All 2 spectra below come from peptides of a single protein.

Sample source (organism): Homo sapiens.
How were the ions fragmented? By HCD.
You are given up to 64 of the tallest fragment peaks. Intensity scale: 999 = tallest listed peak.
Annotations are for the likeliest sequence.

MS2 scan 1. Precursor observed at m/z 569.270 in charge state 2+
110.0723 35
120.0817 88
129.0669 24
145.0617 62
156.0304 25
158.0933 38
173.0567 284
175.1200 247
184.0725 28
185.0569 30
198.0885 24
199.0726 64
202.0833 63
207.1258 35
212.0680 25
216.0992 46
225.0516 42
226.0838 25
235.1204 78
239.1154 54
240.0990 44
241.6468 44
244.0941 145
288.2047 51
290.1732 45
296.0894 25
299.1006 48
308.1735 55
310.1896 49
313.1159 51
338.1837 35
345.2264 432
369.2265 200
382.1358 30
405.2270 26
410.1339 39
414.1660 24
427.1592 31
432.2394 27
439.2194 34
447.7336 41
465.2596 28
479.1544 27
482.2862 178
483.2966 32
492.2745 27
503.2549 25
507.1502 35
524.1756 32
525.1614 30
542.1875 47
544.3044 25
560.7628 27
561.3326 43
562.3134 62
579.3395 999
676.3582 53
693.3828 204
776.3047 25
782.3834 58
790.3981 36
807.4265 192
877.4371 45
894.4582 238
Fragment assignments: 579.34 -> y5+; 345.23 -> y3+; 173.06 -> b2+; 175.12 -> y1+; 894.46 -> y8+; 693.38 -> y6+; 807.43 -> y7+; 482.29 -> y4+; 244.09 -> b3+; 235.12 -> internal-PH; 202.08 -> internal-SN; 145.06 -> a2+; 562.31 -> y5-NH3+; 308.17 -> internal-HGL; 676.36 -> y6-NH3+; 313.12 -> b4-H2O+; 288.20 -> y2+; 542.19 -> b6-NH3+; 216.10 -> a3+; 290.17 -> y5++; 877.44 -> y8-NH3+; 447.73 -> y8++; 158.09 -> y1-NH3+; 790.40 -> y7-NH3+; 110.07 -> immonium H; 207.13 -> internal-PH-CO; 439.22 -> y8-NH3++; 427.16 -> b5-H2O+; 465.26 -> y4-NH3+; 184.07 -> internal-SN-H2O; 560.76 -> precursor-NH3++; 405.23 -> internal-PHGL; 776.30 -> b8-NH3+; 226.08 -> b3-H2O+; 503.25 -> y10-NH3++; 129.07 -> internal-GA
Proposed peptide: DGASNNPHGLR, 0.90

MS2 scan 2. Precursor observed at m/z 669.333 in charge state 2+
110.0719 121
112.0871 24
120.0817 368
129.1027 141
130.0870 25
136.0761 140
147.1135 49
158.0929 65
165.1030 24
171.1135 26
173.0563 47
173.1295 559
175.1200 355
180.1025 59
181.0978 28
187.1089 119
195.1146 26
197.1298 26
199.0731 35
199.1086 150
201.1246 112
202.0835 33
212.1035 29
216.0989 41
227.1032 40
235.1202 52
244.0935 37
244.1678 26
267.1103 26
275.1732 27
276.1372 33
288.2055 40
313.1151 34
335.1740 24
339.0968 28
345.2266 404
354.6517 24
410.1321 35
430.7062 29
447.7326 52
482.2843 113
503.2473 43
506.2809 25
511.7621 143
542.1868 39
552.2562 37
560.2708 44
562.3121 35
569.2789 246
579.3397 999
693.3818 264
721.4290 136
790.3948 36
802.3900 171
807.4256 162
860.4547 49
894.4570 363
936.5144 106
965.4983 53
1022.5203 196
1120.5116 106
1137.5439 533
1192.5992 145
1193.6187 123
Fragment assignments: 579.34 -> y5+; 173.13 -> a2+; 1137.54 -> y11+; 345.23 -> y3+; 894.46 -> y8+; 175.12 -> y1+; 693.38 -> y6+; 569.28 -> y11++; 1022.52 -> y10+; 807.43 -> y7+; 511.76 -> y10++; 110.07 -> immonium H; 482.28 -> y4+; 201.12 -> b2+; 1120.51 -> y11-NH3+; 158.09 -> y1-NH3+; 965.50 -> y9+; 447.73 -> y8++; 235.12 -> internal-PH; 173.06 -> internal-DG; 560.27 -> y11-H2O++; 503.25 -> y10-NH3++; 216.10 -> internal-GAS; 288.21 -> y2+; 244.09 -> internal-DGA; 790.39 -> y7-NH3+; 562.31 -> y5-NH3+; 202.08 -> internal-SN; 212.10 -> internal-NP; 171.11 -> internal-GL; 112.09 -> immonium R-NH3
Proposed peptide: SLDGASNNPHGLR, 0.99

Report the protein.
Melanoma-associated antigen B10 (MAGEB10, Q96LZ2).

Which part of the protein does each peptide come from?
SLDGASNNPHGLR (53-65), DGASNNPHGLR (55-65).

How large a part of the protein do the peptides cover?
13 of 347 residues, which is 4%.